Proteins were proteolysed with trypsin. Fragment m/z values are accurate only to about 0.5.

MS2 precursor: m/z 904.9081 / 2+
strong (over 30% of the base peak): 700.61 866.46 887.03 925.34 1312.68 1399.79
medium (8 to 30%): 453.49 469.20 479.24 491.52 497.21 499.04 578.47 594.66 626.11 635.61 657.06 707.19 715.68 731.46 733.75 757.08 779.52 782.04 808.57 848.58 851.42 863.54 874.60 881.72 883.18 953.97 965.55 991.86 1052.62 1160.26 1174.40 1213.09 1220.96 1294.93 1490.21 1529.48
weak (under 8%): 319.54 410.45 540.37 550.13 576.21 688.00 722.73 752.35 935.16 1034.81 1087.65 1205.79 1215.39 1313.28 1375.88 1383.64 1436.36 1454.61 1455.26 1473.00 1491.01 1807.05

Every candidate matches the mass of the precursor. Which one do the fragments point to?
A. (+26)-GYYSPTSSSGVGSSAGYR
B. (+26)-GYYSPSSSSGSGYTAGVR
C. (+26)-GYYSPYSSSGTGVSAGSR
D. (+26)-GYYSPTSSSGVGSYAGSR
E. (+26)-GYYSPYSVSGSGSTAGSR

The answer is E. Matches among the b and y ions: 10 for A, 11 for B, 16 for C, 12 for D and 23 for E.

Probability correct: 0.85
What each peak is:
ion	m/z
b3+	410.45
b4-H2O+	479.24
y5+	491.52
b4+	497.21
b5-H2O+	576.21
y6+	578.47
y14++	657.06
y15++	700.61
y9+	779.52
y16++	782.04
y10-H2O+	848.58
y17++	863.54
y10+	866.46
y11+	965.55
y12+	1052.62
b10+	1087.65
y14+	1312.68
y15+	1399.79